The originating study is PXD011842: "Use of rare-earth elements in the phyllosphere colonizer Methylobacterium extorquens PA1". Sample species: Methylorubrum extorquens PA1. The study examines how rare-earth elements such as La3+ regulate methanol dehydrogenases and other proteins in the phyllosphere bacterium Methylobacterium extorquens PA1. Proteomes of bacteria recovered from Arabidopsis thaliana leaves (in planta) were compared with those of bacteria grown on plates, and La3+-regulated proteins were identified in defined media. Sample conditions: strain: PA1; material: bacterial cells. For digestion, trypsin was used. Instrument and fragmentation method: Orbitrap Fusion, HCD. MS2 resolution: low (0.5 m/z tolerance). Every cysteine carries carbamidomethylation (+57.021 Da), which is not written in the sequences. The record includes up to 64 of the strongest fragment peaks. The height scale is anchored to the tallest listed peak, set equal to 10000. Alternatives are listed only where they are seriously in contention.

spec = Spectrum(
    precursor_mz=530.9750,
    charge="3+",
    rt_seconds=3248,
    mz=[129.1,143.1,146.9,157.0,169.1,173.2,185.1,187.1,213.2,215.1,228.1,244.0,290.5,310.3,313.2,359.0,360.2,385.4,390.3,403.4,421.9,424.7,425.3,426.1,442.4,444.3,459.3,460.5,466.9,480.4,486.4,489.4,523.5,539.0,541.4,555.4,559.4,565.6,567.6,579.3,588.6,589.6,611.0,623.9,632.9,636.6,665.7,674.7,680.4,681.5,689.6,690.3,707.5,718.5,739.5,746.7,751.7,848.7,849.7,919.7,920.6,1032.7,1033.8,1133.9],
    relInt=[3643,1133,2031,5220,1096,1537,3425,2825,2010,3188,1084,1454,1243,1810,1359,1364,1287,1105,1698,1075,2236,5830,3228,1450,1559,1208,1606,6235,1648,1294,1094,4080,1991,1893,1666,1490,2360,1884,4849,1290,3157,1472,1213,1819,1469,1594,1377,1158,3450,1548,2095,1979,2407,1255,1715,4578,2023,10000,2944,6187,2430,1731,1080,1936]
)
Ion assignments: 129.1 a2 or y1-H2O | 157.0 b2 | 390.3 y3 | 424.7 y7++ | 460.5 y8++ | 489.4 y4 | 541.4 b6-H2O | 559.4 b6 | 567.6 y10++ | 588.6 y5 | 589.6 y5 iso1 | 623.9 y11++ | 665.7 b13++ or y12-H2O++ | 674.7 y12++ | 746.7 y14++ | 751.7 y6 | 848.7 y7 | 849.7 y7 iso1 | 919.7 y8 | 920.6 y8 iso1 | 1032.7 y9 | 1033.8 y9 iso1 | 1133.9 y10
Interpretation: VGSTLTIAPYVVKDK, 99%
Molecular formula: C73H123N17O22 | Matched intensity: 52% | Precursor neutral mass: 1589.903 Da | Residues whose order the peaks leave open: K13-K15